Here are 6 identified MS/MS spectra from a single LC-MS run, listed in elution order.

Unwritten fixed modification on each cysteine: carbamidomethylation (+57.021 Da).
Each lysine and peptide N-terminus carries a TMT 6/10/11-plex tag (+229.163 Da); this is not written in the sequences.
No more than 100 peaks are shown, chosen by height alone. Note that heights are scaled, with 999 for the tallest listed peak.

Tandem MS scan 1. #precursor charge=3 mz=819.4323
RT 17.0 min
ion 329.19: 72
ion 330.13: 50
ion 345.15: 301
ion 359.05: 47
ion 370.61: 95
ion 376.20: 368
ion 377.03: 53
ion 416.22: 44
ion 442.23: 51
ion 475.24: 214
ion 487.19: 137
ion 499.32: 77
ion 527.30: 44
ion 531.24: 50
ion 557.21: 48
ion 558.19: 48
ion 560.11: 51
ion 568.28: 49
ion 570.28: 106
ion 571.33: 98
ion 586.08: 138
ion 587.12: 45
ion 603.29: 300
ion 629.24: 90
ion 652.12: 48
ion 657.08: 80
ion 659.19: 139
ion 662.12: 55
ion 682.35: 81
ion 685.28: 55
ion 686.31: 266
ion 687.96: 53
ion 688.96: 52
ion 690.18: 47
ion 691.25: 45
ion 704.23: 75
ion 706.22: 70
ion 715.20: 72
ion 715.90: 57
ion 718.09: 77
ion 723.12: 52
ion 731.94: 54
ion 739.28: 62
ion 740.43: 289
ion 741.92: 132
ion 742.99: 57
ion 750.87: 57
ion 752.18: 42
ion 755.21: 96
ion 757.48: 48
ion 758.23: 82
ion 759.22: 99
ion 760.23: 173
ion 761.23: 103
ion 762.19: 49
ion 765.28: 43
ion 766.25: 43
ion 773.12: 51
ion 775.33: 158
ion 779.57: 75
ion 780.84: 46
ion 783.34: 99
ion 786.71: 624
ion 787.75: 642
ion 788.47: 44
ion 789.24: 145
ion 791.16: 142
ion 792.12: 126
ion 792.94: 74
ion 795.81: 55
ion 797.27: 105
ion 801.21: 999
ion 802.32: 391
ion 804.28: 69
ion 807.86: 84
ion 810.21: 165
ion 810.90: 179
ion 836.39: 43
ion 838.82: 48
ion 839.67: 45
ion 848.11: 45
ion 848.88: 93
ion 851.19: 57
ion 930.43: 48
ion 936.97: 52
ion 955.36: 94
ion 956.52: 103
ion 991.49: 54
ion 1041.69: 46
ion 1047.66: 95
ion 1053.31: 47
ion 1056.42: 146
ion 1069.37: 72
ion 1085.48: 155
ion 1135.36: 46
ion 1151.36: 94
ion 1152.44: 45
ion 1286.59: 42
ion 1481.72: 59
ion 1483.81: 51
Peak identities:
- y1, 376.20
- y2, 475.24
- y3, 603.29
- y4, 740.43
- y4^2+, 370.61
- y6, 955.36
- y9^2+, 629.24
- y10^2+, 686.31
- y11^2+, 750.87
- y13^2+, 848.88
- y17^2+, 1056.42
- b1, 345.15
- b3, 531.24
- b4, 659.19
- b5, 760.23
- b7, 956.52
- b8, 1085.48
- b10, 1286.59
- b16^2+, 991.49
- y11-H2O^2+, 741.92
- y17-H2O^2+, 1047.66
- y1 iso1, 377.03
- b5 iso1, 761.23
Rank 1: N[+0.9840]SVQTPVENSTNSQHQVK
P(correct): 0.99

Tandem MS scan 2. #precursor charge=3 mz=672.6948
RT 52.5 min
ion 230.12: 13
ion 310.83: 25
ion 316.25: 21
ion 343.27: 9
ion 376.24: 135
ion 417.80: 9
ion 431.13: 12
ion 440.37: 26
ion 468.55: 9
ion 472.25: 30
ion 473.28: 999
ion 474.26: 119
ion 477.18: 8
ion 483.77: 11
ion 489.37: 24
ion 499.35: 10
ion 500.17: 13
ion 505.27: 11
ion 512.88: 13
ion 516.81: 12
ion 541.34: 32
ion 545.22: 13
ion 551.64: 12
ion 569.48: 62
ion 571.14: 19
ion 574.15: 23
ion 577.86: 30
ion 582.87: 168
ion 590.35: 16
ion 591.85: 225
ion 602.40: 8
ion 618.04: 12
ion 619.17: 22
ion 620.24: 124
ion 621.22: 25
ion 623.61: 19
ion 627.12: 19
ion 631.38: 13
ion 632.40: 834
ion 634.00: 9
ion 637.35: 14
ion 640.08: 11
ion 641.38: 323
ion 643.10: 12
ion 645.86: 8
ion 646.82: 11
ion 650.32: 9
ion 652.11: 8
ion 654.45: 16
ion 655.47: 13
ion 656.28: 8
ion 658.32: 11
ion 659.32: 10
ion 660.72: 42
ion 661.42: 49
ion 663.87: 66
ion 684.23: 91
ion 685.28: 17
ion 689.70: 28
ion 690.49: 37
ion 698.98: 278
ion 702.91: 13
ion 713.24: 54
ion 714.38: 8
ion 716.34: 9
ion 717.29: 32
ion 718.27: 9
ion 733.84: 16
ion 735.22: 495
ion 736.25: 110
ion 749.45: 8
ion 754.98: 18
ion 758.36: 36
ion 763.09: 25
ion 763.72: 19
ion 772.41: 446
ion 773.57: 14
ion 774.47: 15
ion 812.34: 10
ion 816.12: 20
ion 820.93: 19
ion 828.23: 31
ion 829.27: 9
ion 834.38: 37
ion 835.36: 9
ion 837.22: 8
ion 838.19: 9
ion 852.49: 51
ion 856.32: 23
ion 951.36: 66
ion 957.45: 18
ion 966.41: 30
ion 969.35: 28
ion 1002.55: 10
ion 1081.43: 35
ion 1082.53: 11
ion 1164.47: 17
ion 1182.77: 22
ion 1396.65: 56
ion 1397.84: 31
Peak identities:
- y1, 376.24
- y2, 473.28
- y3, 620.24
- y3^2+, 310.83
- y4, 735.22
- b2, 440.37
- b4, 684.23
- b6, 852.49
- b7, 966.41
- b8, 1081.43
- b9^2+, 591.85
- b10^2+, 641.38
- b11, 1396.65
- b11^2+, 698.98
- b12^2+, 772.41
- y4-H2O, 717.29
- b10-H2O^2+, 632.40
- y8^2+ or b9-H2O^2+, 582.87
- y2 iso1, 474.26
- y3 iso1, 621.22
- b4 iso1, 685.28
- y4-H2O iso1, 718.27
- y4 iso1, 736.25
- b8 iso1, 1082.53
- b11 iso1, 1397.84
Rank 1: PIEDPANDTVDFPK
P(correct): 0.99

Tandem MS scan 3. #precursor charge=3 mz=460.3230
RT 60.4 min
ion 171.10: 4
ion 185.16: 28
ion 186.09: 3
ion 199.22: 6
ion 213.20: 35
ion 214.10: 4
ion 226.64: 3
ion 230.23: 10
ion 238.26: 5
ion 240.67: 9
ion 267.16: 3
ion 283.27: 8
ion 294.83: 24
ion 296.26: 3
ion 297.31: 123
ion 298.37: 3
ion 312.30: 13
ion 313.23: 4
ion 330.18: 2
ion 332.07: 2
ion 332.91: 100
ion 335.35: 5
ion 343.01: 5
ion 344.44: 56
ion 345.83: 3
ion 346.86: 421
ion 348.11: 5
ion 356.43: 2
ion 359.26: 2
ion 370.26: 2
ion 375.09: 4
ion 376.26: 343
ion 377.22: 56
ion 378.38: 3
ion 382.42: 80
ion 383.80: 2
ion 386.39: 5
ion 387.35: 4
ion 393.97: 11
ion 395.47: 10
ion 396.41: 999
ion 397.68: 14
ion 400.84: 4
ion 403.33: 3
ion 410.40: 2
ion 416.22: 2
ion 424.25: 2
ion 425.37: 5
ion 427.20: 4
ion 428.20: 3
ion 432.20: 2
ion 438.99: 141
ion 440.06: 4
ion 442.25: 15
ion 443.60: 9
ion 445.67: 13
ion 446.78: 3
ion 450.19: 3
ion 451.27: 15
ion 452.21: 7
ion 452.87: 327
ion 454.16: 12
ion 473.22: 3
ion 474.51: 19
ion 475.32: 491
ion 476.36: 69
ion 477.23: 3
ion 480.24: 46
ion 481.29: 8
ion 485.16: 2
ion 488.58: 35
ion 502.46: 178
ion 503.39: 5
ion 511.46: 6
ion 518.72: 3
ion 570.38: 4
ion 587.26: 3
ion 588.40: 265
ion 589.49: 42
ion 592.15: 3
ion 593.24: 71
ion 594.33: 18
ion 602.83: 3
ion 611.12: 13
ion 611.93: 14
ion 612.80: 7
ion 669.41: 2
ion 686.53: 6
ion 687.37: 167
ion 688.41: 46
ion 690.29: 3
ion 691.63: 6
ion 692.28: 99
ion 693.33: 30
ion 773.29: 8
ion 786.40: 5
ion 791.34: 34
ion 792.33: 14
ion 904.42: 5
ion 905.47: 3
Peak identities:
- y1, 376.26
- y2, 475.32
- y3, 588.40
- y3^2+, 294.83
- y4, 687.37
- y4^2+, 344.44
- b2, 480.24
- b3, 593.24
- b3^2+, 297.31
- b4, 692.28
- b4^2+, 346.86
- b5, 791.34
- b5^2+, 396.41
- b6^2+, 452.87
- b7^2+, 502.46
- y1 iso1, 377.22
- y2 iso1, 476.36
- b2 iso1, 481.29
- y3 iso1, 589.49
- b3 iso1, 594.33
- y4 iso1, 688.41
- b4 iso1, 693.33
- b5 iso1, 792.33
Rank 1: IHLVVLVK
P(correct): 0.99

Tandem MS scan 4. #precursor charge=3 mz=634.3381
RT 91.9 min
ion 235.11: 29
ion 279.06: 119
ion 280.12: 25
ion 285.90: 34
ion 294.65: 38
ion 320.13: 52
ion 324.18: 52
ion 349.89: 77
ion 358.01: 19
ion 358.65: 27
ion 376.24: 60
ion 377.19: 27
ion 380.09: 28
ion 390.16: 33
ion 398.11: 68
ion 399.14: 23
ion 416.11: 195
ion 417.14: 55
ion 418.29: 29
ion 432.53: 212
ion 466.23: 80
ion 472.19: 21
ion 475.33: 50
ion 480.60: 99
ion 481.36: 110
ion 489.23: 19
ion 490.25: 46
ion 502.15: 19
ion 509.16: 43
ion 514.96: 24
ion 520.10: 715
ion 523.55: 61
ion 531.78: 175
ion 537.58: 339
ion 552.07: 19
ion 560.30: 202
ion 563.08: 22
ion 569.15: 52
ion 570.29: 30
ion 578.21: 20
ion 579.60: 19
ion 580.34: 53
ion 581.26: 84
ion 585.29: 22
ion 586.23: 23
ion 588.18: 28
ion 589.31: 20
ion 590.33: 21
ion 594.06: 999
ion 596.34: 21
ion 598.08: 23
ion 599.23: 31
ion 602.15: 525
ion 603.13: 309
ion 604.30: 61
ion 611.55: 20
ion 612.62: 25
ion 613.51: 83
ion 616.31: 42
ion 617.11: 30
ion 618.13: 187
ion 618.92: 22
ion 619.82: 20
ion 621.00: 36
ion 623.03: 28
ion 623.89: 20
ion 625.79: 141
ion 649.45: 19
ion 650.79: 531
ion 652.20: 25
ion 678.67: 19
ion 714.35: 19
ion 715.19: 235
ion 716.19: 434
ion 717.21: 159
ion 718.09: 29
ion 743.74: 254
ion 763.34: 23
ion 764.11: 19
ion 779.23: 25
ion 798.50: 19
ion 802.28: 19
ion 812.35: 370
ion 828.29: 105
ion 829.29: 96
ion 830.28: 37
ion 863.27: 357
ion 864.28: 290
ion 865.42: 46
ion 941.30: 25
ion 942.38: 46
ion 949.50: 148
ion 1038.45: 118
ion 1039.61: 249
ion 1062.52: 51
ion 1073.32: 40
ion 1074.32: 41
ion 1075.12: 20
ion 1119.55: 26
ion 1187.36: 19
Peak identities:
- y2, 279.06
- y3, 416.11
- y4, 602.15
- y5, 715.19
- y6, 828.29
- y7, 941.30
- y8, 1038.45
- y8^2+, 520.10
- b1, 390.16
- b3, 588.18
- b4, 716.19
- b5, 863.27
- b6^2+, 480.60
- b7^2+, 537.58
- b8^2+, 594.06
- b9^2+, 650.79
- b10^2+, 743.74
- b11^2+, 812.35
- y3-H2O, 398.11
- b6-H2O, 942.38
- y3-H2O iso1, 399.14
- y3 iso1, 417.14
- b4 iso1, 717.21
Rank 1: CPTQFPLILWHPY
P(correct): 0.99

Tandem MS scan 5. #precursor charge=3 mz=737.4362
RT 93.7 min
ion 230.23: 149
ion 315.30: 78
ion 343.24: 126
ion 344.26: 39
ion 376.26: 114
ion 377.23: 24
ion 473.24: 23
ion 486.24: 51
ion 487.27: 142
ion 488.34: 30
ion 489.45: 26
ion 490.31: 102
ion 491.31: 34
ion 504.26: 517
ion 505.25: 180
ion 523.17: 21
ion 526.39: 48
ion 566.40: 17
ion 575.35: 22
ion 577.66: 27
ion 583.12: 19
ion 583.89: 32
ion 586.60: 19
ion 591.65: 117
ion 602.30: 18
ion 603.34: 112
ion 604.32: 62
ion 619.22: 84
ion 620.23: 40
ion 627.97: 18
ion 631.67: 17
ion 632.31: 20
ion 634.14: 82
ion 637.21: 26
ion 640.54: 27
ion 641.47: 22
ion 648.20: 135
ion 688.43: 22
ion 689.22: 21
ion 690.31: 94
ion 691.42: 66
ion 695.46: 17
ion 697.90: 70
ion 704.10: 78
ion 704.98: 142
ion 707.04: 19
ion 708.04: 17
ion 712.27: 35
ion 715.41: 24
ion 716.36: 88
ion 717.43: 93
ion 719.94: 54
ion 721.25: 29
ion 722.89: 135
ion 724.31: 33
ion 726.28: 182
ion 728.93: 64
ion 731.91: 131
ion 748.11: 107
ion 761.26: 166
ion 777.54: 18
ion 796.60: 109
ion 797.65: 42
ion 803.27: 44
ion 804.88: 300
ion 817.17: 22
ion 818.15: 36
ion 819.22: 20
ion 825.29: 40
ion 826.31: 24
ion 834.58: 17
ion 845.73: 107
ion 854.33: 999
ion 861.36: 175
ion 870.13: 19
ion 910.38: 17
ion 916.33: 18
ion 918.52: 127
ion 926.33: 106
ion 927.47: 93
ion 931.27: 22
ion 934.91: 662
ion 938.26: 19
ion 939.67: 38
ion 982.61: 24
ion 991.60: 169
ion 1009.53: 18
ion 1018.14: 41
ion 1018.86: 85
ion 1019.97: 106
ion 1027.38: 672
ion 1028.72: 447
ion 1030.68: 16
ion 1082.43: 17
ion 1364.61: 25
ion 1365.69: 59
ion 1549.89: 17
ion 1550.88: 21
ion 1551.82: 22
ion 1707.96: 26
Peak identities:
- y1, 376.26
- y2, 504.26
- y4, 712.27
- y5, 825.29
- y7^2+, 526.39
- y9^2+, 640.54
- y11^2+, 748.11
- y12^2+, 804.88
- y13^2+, 861.36
- y14^2+, 934.91
- b1, 343.24
- b2, 490.31
- b3, 603.34
- b4, 716.36
- b13^2+, 854.33
- y2-H2O, 486.24
- y2-NH3, 487.27
- b12-H2O, 1551.82
- a1, 315.30
- a3, 575.35
- y1 iso1, 377.23
- y2-NH3 iso1, 488.34
- b2 iso1, 491.31
- y2 iso1, 505.25
- y5 iso1, 826.31
Rank 1: IFLLTNNNLLLADQK with a sodium ion in place of a proton (+21.982 Da); the site is not settled
P(correct): 0.90

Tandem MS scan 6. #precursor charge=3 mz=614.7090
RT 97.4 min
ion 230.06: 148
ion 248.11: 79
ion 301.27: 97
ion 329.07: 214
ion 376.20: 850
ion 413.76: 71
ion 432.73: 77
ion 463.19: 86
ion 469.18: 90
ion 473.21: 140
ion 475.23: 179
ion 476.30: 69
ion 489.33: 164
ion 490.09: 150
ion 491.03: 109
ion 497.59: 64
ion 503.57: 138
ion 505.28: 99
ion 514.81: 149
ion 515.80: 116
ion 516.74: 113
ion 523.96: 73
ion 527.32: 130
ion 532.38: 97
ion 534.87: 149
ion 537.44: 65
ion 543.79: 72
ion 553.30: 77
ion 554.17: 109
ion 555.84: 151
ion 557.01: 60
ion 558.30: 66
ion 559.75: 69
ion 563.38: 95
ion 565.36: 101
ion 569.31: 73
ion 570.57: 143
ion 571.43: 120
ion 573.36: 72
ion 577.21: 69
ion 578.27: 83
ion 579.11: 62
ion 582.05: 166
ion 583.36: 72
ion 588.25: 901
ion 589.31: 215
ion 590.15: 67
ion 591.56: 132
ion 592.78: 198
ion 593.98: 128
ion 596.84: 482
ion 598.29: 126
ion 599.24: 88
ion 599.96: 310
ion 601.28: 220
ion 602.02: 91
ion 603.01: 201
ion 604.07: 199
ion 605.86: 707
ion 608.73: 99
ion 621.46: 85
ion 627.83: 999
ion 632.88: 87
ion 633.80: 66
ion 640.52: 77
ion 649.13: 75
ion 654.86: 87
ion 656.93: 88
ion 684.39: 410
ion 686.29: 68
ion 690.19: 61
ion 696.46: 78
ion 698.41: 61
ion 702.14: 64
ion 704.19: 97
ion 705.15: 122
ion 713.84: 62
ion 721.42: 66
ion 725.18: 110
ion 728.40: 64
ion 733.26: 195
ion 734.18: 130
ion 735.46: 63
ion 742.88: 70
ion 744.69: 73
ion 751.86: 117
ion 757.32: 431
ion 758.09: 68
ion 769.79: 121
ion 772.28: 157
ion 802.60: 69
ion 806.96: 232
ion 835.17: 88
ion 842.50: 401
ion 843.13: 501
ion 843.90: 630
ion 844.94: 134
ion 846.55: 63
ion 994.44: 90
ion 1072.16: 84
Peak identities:
- y1, 376.20
- y2, 475.23
- y3, 588.25
- y4, 725.18
- y6^2+, 469.18
- y7, 994.44
- y8^2+, 554.17
- y10^2+, 640.52
- y12^2+, 757.32
- b1, 329.07
- b3, 563.38
- b5, 735.46
- b10^2+, 627.83
- b11^2+ or y11^2+, 684.39
- precursor-H2O^3+, 608.73
- y3 iso1, 589.31
Rank 1: VFSATLGLVDIVK with a sodium ion in place of a proton (+21.982 Da) (unlocalised)
P(correct): 0.90

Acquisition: Species of origin: Homo sapiens. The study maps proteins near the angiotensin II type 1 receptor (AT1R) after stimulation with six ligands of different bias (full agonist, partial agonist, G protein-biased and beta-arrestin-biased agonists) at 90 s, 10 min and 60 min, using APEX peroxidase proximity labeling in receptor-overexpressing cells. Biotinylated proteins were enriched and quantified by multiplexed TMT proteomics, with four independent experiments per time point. Protease: trypsin. Fragmentation was done with CID. Low-resolution MS/MS; allow 0.5 m/z on fragment masses.